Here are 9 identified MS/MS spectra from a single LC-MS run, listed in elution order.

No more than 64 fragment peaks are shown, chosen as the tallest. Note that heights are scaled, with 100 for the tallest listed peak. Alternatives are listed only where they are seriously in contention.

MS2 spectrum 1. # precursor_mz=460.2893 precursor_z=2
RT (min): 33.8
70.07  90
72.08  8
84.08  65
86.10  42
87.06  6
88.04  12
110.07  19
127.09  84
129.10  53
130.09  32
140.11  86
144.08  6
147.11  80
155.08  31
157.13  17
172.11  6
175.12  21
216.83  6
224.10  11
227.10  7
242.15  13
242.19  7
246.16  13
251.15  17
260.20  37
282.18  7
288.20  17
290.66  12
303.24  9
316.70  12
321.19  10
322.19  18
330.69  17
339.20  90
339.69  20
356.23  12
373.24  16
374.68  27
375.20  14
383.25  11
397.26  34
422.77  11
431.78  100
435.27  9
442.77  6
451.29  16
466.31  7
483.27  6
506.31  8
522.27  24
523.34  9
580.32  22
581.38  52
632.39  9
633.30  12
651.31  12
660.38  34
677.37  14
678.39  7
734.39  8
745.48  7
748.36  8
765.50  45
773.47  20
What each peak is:
147.11  y1 +K
260.20  y2 +L
397.26  y3 +H
581.38  y4 +K[Propionyl]
765.50  y5 +K[Propionyl]
383.25  y5 2+
431.78  y6 2+ +P
155.08  b2 +GP
660.38  b5 +K[Propionyl]K[Propionyl]H
330.69  b5 2+
773.47  b6 +L
129.10  y1-H2O
130.09  y1-NH3
242.19  y2-H2O
321.19  b3-H2O
127.09  a2
632.39  a5
745.48  a6
451.29  parent-H2O 2+
251.15  internal HL
282.18  internal PK[Propionyl]
322.19  internal K[Propionyl]H
435.27  internal K[Propionyl]HL
466.31  internal PK[Propionyl]K[Propionyl]
506.31  internal K[Propionyl]K[Propionyl]H
70.07  Imm-P
84.08  Imm-K-NH3
86.10  Imm-L/I
110.07  Imm-H
Putative IDs:
#1 GPK[Propionyl]K[Propionyl]HLK (confidence 0.90)

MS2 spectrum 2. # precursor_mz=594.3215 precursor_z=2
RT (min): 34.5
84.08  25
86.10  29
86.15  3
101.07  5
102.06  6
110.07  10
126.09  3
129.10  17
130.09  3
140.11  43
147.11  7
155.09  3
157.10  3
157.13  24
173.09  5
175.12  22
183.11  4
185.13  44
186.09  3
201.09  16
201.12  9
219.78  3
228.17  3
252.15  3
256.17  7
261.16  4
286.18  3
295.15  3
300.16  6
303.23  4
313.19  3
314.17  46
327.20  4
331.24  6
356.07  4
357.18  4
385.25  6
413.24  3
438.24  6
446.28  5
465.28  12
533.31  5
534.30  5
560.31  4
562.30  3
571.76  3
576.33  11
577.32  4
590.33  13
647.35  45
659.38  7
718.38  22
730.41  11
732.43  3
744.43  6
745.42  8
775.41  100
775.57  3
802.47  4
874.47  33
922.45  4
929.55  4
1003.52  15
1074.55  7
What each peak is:
175.12  y1 +R
590.33  y5
647.35  y6 +G
718.38  y7 +A
775.41  y8 +G
874.47  y9 +V
1003.52  y10 +E
1074.55  y11 +A
185.13  b2 +IA
314.17  b3 +E
413.24  b4 +V
157.13  a2
286.18  a3
385.25  a4
129.10  internal VG-CO
157.10  internal VG
173.09  internal AE-CO
186.09  internal GAG
201.09  internal AE
300.16  internal AEV
357.18  internal AEVG
86.10  Imm-L/I
102.06  Imm-E
Putative IDs:
#1 IAEVGAGGSK[Propionyl]SR (confidence 0.90)

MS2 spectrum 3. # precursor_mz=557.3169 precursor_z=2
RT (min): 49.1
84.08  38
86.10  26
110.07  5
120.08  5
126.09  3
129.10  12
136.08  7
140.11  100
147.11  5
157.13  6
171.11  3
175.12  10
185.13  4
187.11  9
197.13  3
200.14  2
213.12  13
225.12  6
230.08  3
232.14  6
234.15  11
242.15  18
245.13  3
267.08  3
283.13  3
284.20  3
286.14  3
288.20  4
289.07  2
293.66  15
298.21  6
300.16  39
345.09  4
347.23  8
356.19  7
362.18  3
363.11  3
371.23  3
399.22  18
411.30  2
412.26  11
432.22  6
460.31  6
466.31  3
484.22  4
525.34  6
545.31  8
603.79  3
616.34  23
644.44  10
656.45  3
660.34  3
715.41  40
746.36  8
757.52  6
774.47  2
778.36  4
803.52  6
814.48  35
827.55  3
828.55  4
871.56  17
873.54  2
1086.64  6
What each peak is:
175.12  y1 +R
232.14  y2 +G
432.22  y4 +AE
545.31  y5 +L
616.34  y6 +A
715.41  y7 +V
814.48  y8 +V
300.16  b2 +DK[Propionyl]
399.22  b3 +V
283.13  b2-NH3
371.23  a3
284.20  internal VAL
86.10  Imm-L/I
Putative IDs:
#1 DK[Propionyl]VVALAEGR (confidence 0.90)

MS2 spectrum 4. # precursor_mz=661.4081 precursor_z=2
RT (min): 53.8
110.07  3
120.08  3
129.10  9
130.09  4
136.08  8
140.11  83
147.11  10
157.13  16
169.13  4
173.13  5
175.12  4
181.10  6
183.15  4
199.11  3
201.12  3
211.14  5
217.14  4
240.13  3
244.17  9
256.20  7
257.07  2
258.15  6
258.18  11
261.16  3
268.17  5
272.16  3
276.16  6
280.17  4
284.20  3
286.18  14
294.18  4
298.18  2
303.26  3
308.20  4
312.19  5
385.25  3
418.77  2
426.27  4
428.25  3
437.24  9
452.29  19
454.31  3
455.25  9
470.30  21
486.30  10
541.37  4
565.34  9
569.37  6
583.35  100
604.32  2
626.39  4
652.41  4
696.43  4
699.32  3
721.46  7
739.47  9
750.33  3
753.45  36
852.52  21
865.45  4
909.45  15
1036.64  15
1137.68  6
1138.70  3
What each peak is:
147.11  y1 +K
276.16  y2 +E
486.30  y4 +PL
583.35  y5 +P
696.43  y6 +L
753.45  y7 +G
852.52  y8 +V
1036.64  y9 +K[Propionyl]
1137.68  y10 +T
286.18  b2 +K[Propionyl]T
470.30  b3 +K[Propionyl]
569.37  b4 +V
626.39  b5 +G
739.47  b6 +L
418.77  b7 2+ +P
129.10  y1-H2O
130.09  y1-NH3
258.15  y2-H2O
565.34  y5-H2O
268.17  b2-H2O
452.29  b3-H2O
721.46  b6-H2O
157.13  a1
258.18  a2
541.37  a4
652.41  parent-H2O 2+
183.15  internal LP-CO
211.14  internal LP
256.20  internal K[Propionyl]V-CO
284.20  internal K[Propionyl]V
308.20  internal LPP
385.25  internal TK[Propionyl]V
437.24  internal PPLE
454.31  internal K[Propionyl]VGL
Putative IDs:
#1 K[Propionyl]TK[Propionyl]VGLPPLEK (confidence 0.90)

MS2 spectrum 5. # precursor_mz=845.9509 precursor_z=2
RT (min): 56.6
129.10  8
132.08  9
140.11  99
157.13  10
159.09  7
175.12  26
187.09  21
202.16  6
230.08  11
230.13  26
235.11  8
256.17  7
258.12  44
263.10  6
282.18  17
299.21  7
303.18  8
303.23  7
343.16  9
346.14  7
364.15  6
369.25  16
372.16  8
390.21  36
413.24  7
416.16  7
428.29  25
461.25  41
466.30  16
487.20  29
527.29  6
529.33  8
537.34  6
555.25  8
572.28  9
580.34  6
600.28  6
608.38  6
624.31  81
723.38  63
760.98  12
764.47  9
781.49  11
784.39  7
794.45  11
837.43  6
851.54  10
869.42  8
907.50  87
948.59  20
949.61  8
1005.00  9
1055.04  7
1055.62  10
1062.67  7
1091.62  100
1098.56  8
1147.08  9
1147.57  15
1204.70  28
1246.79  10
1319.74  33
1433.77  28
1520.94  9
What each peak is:
175.12  y1 +R
303.18  y2 +Q
390.21  y3 +S
461.25  y4 +A
624.31  y5 +Y
723.38  y6 +V
907.50  y7 +K[Propionyl]
1091.62  y8 +K[Propionyl]
1204.70  y9 +I
1319.74  y10 +D
1433.77  y11 +N
258.12  b2 +AW
372.16  b3 +N
487.20  b4 +D
600.28  b5 +I
784.39  b6 +K[Propionyl]
230.13  a2
572.28  a5
230.08  internal ND
235.11  internal YA
343.16  internal NDI
369.25  internal K[Propionyl]K[Propionyl]
413.24  internal DIK[Propionyl]
416.16  internal WND
527.29  internal NDIK[Propionyl]
159.09  Imm-W
Putative IDs:
#1 AWNDIK[Propionyl]K[Propionyl]VYASQR (confidence 0.90)

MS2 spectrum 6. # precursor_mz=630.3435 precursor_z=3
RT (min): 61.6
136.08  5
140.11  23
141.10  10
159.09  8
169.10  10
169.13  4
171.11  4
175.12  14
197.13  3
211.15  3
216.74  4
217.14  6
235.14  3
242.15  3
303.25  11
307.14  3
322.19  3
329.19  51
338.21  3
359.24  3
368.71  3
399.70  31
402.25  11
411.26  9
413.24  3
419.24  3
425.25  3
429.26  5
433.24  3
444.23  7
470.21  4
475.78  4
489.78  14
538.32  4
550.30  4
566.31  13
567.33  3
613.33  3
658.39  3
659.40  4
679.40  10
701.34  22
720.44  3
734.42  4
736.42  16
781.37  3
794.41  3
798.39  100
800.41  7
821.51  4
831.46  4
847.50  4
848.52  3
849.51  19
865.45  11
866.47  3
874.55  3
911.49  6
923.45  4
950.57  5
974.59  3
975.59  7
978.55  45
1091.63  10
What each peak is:
175.12  y1 +R
329.19  y3 +GP
444.23  y4 +D
701.34  y6 +AW
798.39  y7 +P
399.70  y7 2+
911.49  y8 +I
429.26  b3 +LMK[Propionyl]
566.31  b4 +H
679.40  b5 +L
736.42  b6 +G
368.71  b6 2+
849.51  b7 +L
425.25  b7 2+
978.55  b8 +E
489.78  b8 2+
1091.63  b9 +I
307.14  y5-NH3 2+
781.37  y7-NH3
217.14  a2
538.32  a4
821.51  a7
141.10  internal PA-CO
169.10  internal PA
171.11  internal LG
211.15  internal IP
322.19  internal K[Propionyl]H
413.24  internal LGLE
470.21  internal PAWD
159.09  Imm-W
Putative IDs:
#1 LMK[Propionyl]HLGLEIPAWDGPR (confidence 0.90)

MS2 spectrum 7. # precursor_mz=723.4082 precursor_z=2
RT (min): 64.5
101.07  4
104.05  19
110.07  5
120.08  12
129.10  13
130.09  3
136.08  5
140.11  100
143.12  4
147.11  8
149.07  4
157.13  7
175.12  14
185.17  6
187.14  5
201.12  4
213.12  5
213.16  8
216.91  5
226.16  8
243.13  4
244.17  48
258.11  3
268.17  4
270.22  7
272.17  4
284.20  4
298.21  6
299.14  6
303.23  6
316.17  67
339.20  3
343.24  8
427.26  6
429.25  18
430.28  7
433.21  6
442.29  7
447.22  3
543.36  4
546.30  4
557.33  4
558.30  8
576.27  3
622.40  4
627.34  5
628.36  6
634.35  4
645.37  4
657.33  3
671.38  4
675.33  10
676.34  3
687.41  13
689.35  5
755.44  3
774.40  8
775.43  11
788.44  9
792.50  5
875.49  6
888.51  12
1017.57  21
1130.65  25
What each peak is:
147.11  y1 +K
244.17  y2 +P
343.24  y3 +V
557.33  y5 +DV
628.36  y6 +A
775.43  y7 +F
888.51  y8 +L
1017.57  y9 +E
1130.65  y10 +I
316.17  b2 +MK[Propionyl]
429.25  b3 +I
558.30  b4 +E
671.38  b5 +L
129.10  y1-H2O
130.09  y1-NH3
226.16  y2-H2O
299.14  b2-NH3
243.13  internal IE
270.22  internal K[Propionyl]I-CO
298.21  internal K[Propionyl]I
427.26  internal K[Propionyl]IE
433.21  internal FADV
447.22  internal LFAD
104.05  Imm-M
120.08  Imm-F
Putative IDs:
#1 MK[Propionyl]IELFADVVPK (confidence 0.90)

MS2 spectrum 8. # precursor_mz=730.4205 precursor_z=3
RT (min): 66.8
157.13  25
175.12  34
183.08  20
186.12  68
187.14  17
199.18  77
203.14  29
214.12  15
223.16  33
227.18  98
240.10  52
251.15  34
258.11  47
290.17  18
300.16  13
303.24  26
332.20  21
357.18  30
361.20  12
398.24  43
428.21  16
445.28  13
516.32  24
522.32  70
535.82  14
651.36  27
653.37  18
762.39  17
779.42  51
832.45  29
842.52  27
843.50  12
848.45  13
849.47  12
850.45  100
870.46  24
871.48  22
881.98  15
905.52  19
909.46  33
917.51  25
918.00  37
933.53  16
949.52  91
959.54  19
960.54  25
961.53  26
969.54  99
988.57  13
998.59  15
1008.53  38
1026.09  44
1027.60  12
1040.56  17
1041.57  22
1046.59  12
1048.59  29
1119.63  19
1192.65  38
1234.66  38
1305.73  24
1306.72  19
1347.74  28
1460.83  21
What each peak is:
175.12  y1 +R
522.32  y4 +PLH
651.36  y5 +E
779.42  y6 +Q
850.45  y7 +A
949.52  y8 +V
1048.59  y9 +V
1119.63  y10 +A
1234.66  y11 +D
1347.74  y12 +L
1460.83  y13 +I
988.57  y16 2+ +K[Propionyl]FK[Propionyl]
214.12  b2 +NV
398.24  b3 +K[Propionyl]
842.52  b6 +FK[Propionyl]I
535.82  b8 2+ +LD
762.39  y6-NH3
832.45  y7-H2O
186.12  a2
300.16  internal LDA
428.21  internal VAQE
445.28  internal FK[Propionyl]I
516.32  internal K[Propionyl]FK[Propionyl]
Putative IDs:
#1 NVK[Propionyl]FK[Propionyl]ILDAVVAQEPLHR (confidence 0.90)

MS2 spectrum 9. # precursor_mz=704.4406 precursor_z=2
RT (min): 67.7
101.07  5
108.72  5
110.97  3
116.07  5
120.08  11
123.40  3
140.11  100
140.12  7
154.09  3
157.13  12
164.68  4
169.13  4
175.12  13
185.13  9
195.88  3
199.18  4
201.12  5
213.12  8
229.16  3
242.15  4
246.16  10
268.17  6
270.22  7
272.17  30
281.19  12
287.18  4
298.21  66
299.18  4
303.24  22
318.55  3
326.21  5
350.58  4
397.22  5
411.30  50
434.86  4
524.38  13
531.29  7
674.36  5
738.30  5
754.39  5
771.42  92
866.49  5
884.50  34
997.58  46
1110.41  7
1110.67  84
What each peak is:
175.12  y1 +R
246.16  y2 +A
674.36  y5 +WLE
771.42  y6 +P
884.50  y7 +L
997.58  y8 +L
1110.67  y9 +L
298.21  b2 +LK[Propionyl]
411.30  b3 +L
524.38  b4 +L
754.39  y6-NH3
866.49  y7-H2O
281.19  b2-NH3
270.22  a2
397.22  internal LPW
Putative IDs:
#1 LK[Propionyl]LLLPWLEAR (confidence 0.90)

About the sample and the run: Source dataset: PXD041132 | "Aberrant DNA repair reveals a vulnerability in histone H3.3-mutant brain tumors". Derived from Homo sapiens. Protein digestion was performed with trypsin. Run on Q Exactive HF, fragmented with HCD.